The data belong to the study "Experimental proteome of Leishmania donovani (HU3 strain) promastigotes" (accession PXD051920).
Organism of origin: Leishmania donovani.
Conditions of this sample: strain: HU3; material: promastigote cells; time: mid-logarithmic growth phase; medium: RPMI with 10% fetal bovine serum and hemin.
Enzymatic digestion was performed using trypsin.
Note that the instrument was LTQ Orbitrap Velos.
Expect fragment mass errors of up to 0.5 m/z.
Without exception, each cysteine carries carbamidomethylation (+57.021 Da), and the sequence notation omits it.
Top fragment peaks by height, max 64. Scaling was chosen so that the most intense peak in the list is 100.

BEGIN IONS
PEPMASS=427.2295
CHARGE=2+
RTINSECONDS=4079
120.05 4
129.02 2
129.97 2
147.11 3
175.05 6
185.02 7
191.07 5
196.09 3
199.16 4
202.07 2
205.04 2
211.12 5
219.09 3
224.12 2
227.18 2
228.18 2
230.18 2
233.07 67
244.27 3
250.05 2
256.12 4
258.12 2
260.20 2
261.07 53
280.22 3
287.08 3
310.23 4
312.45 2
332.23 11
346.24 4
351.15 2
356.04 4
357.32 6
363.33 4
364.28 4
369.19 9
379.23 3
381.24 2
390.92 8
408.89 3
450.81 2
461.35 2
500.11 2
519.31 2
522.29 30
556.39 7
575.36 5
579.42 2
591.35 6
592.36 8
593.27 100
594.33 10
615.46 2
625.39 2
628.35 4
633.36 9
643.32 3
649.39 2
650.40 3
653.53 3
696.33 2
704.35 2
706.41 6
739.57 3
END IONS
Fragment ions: y1 +K 147.11; y4 +PYD 522.29; y5 +A 593.27; y6 +L 706.41; b2 +FL 261.07; b3 +A 332.23; b5 +PY 592.36; a2 233.07; y5 iso1 594.33
Plausible peptides:
1. FLAPYDK (98%)
Modifications: none; Formula: C42H60N8O11; Theoretical neutral mass: 852.4382 Da; Error: +7.4 ppm; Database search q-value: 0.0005; Observed mass: 852.444 Da; Order not fixed by the main ion series: P4-Y5